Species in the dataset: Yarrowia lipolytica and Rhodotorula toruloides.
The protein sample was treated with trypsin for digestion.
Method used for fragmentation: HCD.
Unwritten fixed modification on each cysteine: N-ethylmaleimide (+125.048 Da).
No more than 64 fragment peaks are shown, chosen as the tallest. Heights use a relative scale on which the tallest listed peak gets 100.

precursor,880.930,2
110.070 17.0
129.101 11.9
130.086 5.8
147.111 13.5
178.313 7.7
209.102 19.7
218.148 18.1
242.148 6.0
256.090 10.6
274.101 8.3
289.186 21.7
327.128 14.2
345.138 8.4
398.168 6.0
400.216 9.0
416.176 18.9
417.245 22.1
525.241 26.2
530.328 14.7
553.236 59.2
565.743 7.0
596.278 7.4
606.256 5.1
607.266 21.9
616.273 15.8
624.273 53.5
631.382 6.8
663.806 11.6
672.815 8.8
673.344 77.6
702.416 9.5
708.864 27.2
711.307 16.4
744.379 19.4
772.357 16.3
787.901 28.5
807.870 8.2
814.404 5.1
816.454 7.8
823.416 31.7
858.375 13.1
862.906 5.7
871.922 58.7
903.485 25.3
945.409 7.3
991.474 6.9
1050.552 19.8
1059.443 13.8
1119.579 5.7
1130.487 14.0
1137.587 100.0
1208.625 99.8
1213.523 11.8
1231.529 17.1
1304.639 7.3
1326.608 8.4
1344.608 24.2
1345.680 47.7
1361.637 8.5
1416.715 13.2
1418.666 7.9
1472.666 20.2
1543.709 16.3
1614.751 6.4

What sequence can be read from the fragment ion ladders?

With a charge of 2+, the precursor at m/z 880.930 amounts to 1759.845 Da as a neutral molecule.

Reading the y ions from the C-terminus, with water plus a proton (19.018) as the start:
y1 147.111: +128.093 = K
y2 218.148: +71.037 = A
y3 289.186: +71.038 = A
y4 417.245: +128.059 = Q
y5 530.328: +113.083 = L/I
y6 631.382: +101.054 = T
y7 702.416: +71.034 = A
y8 816.454: +114.038 = N
y9 903.485: +87.031 = S
y10 1050.552: +147.067 = F
y11 1137.587: +87.035 = S
y12 1208.625: +71.038 = A
y13 1345.680: +137.055 = H
y14 1416.715: +71.035 = A
Last y ion to whole peptide (MH+): 344.14 = unidentified residues

From the N-terminus, the b series, with one proton (1.007) as its origin:
b? 274.101: +273.094 = possibly S + W (order not shown)
b? 345.138: +71.037 = A
b? 416.176: +71.038 = A
b? 553.236: +137.060 = H
b? 624.273: +71.037 = A
b? 711.307: +87.034 = S
b? 858.375: +147.068 = F
b? 945.409: +87.034 = S
b? 1059.443: +114.034 = N
b? 1130.487: +71.044 = A
b? 1231.529: +101.042 = T
b? 1344.608: +113.079 = L/I
b? 1472.666: +128.058 = Q
b? 1543.709: +71.043 = A
b? 1614.751: +71.042 = A
The last b ion falls 128.09 short of MH+ minus water, which corresponds to K

These singly charged ions give only part of the sequence: [273.094]AAHASFSNATLQAAK. Any L could be I.

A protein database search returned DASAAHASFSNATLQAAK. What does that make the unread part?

273.094: DAS, 273.096 by calculation
Calculated mass 1759.849 Da; observed 1759.845 Da.

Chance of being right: 99%
Fragment matches:
Imm-H 110.070
y1-H2O 129.101
y1-NH3 130.086
y1 147.111
int AH 209.102
y2 218.148
int LQ 242.148
b3-H2O 256.090
b3 274.101
y3 289.186
b4-H2O 327.128
b4 345.138
b5-H2O 398.168
y4-NH3 400.216
b5 416.176
y4 417.245
a6 525.241
y5 530.328
b6 553.236
b12²⁺ 565.743
a7 596.278
b7-H2O 606.256
b13-H2O²⁺ 607.266
b13²⁺ 616.273
b7 624.273
y6 631.382
b14-H2O²⁺ 663.806
b14²⁺ 672.815
y13²⁺ 673.344
y7 702.416
y14²⁺ 708.864
b8 711.307
y15²⁺ 744.379
b16²⁺ 772.357
y16²⁺ 787.901
b17²⁺ 807.870
y17-H2O²⁺ 814.404
y8 816.454
y17²⁺ 823.416
b9 858.375
parent-H2O²⁺ 871.922
y9 903.485
b10 945.409
y10 1050.552
b11 1059.443
y11-H2O 1119.579
b12 1130.487
y11 1137.587
y12 1208.625
b13-H2O 1213.523
b13 1231.529
b14-H2O 1326.608
b14 1344.608
y13 1345.680
y14 1416.715
b15 1472.666
b16 1543.709
b17 1614.751